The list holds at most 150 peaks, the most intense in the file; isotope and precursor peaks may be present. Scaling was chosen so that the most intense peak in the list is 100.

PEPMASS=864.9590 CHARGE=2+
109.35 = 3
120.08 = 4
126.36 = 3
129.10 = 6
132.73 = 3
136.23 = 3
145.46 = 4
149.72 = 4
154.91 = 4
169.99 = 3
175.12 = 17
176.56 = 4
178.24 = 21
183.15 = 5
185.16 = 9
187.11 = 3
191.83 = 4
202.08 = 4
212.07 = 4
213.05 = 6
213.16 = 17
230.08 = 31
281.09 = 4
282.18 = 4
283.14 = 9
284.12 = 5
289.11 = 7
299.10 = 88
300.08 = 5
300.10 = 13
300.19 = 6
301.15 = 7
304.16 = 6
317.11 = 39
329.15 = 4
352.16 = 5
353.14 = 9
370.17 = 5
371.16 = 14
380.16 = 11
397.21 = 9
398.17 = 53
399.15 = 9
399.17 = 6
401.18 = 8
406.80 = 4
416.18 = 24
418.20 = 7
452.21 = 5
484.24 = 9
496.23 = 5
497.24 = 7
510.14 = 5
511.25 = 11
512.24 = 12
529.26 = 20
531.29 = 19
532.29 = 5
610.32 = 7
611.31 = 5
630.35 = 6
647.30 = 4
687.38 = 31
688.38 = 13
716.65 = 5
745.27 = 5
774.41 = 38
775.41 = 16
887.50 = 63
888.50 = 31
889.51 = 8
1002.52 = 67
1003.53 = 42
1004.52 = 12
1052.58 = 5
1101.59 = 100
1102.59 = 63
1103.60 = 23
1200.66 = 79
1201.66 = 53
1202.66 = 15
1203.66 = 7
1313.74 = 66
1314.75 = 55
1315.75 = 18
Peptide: DNSVLVVDLSGVLNER
Match probability: 0.99
Competing matches: nothing close
PTMs: none
Molecular formula: C73H125N21O27
Calculated mass: 1727.9054 Da
Error: -1.1 ppm
Explained intensity: 87%
Precursor neutral mass: 1727.903 Da
Fragment assignments:
  175.12 y1
  304.16 y2
  418.20 y3
  531.29 y4
  630.35 y5
  687.38 y6
  774.41 y7
  887.50 y8
  1002.52 y9
  1101.59 y10
  1200.66 y11
  1313.74 y12
  230.08 b2
  317.11 b3
  416.18 b4
  529.26 b5
  401.18 y3-NH3
  212.07 b2-H2O
  213.05 b2-NH3
  299.10 b3-H2O
  300.08 b3-NH3
  398.17 b4-H2O
  399.15 b4-NH3
  511.25 b5-H2O
  512.24 b5-NH3
  610.32 b6-H2O
  202.08 a2
  289.11 a3
  185.16 internal VL-CO
  187.11 internal SV
  213.16 internal VL
  282.18 internal SVL-H2O
  283.14 internal NSV-H2O
  300.19 internal SVL
  301.15 internal NSV
  300.10 b3-H2O+i
  399.17 b4-H2O+i
  532.29 y4+i
  688.38 y6+i
  775.41 y7+i
  888.50 y8+i
  889.51 y8+2i
  1003.53 y9+i
  1004.52 y9+2i
  1102.59 y10+i
  1103.60 y10+2i
  1201.66 y11+i
  1202.66 y11+2i
  1203.66 y11+3i
  1314.75 y12+i
  1315.75 y12+2i

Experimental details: Source species: Prevotella intermedia ATCC 25611 = DSM 20706. The peptides come from proteins digested with trypsin. Instrument of acquisition: Orbitrap Fusion Lumos.